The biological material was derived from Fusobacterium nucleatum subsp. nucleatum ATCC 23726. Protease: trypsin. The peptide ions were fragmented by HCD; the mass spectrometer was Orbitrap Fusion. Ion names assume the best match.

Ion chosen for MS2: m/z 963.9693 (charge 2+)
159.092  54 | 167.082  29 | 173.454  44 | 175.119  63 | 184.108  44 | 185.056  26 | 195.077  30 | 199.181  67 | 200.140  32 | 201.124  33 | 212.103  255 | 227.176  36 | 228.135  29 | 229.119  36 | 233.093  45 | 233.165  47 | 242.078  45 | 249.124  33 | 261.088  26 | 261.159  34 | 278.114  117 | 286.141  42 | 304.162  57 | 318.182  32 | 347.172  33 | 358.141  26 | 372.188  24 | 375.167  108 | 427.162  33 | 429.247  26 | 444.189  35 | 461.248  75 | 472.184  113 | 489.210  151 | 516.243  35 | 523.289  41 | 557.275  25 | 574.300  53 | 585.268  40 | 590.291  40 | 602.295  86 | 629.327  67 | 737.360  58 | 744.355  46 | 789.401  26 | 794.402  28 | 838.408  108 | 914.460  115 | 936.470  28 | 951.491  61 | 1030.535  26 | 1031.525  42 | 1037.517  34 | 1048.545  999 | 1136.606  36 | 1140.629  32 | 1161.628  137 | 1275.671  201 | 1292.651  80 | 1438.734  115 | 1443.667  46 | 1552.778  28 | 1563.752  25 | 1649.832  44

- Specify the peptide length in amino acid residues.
  Peptide length = 16 residues.

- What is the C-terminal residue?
  R, arginine.

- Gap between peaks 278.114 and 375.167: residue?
  Peak-to-peak difference 97.053; matches proline (P), residue mass 97.053.

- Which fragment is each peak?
  175.119 is y1 +R, 461.248 is y4 +QAS, 590.291 is y5 +E, 737.360 is y6 +F, 838.408 is y7 +T, 951.491 is y8 +I, 1048.545 is y9 +P, 1161.628 is y10 +L, 1275.671 is y11 +N, 1438.734 is y12 +Y, 1552.778 is y13 +N, 1649.832 is y14 +P, 278.114 is b2 +YN, 375.167 is b3 +P, 489.210 is b4 +N, 1030.535 is y9-H2O, 1031.525 is y9-NH3, 261.088 is b2-NH3, 358.141 is b3-NH3, 472.184 is b4-NH3, 347.172 is a3, 184.108 is int NP-CO, 200.140 is int NL-CO, 212.103 is int NP, 228.135 is int NL, 249.124 is int TF, 602.295 is int PNYNL

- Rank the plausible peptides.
  YNPNYNLPITFEQASR
Match probability: 99%

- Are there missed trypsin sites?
  There are none.

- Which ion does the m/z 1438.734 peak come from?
  The ion y12 gives the peak at m/z 1438.734; it corresponds to the last 12 residues (YNLPITFEQASR), charge 1+.

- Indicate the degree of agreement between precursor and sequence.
  Using the theoretical m/z of 963.9709, one obtains an error of -1.6 ppm.